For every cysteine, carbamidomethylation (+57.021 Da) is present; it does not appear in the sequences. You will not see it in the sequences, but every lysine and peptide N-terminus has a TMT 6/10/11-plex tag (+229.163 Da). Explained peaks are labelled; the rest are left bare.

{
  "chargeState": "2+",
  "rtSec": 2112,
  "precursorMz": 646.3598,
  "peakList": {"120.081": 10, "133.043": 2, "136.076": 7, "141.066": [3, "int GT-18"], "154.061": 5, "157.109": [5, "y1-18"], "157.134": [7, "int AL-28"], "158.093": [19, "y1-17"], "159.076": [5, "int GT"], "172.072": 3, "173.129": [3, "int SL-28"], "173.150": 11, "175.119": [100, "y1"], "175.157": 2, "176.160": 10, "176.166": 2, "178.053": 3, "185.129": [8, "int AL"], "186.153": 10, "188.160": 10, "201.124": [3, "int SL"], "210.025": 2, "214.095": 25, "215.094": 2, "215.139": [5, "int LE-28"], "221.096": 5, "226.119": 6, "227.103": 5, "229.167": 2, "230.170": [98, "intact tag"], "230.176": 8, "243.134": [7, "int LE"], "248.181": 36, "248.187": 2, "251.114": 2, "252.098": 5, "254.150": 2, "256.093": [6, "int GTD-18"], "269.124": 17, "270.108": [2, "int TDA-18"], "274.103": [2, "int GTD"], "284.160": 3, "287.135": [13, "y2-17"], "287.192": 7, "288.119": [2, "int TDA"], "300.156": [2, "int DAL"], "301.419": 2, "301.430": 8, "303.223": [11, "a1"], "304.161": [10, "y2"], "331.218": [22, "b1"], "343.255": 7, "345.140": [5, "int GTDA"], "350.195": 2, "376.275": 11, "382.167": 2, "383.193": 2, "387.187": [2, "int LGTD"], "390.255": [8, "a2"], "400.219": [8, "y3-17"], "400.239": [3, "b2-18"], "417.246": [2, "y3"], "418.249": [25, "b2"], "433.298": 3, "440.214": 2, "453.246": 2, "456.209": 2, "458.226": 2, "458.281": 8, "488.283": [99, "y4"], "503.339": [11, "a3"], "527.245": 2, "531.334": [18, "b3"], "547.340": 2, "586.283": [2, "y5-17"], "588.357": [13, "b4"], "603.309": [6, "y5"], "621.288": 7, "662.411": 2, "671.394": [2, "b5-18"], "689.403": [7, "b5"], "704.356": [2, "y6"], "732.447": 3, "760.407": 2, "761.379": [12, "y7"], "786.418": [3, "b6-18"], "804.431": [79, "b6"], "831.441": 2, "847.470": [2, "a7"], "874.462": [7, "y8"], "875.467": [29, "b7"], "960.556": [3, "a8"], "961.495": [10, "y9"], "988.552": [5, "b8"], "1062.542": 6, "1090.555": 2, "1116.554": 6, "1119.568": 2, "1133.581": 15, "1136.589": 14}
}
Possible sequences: {"TSLGTDALER": "99%"}
Molecular formula: C51[13C]4H95N14[15N]O20 | Error: +5.3 ppm | Share of listed intensity explained: 68% | Bonds covered: 9 of 9 | Protein match: Protein mono-ADP-ribosyltransferase PARP12 (Parp12, Q8BZ20) | Residues: 33-42 | Protein's organism: Mus musculus | Measured neutral mass: 1290.705 Da | Order not shown by the fragments: none

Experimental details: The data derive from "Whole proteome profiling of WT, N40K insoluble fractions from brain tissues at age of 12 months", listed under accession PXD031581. The sample originates from Mus musculus. Sample details: run type: fraction series; material: hippocampus; time: 12 months of age; extract: RIPA-insoluble fraction (8 M urea, 2% SDS); tmt mix: wild type and N40K transgenic; fraction: 33. Enzyme used for proteolysis: trypsin. MS instrument: Q Exactive HF | fragmentation: HCD.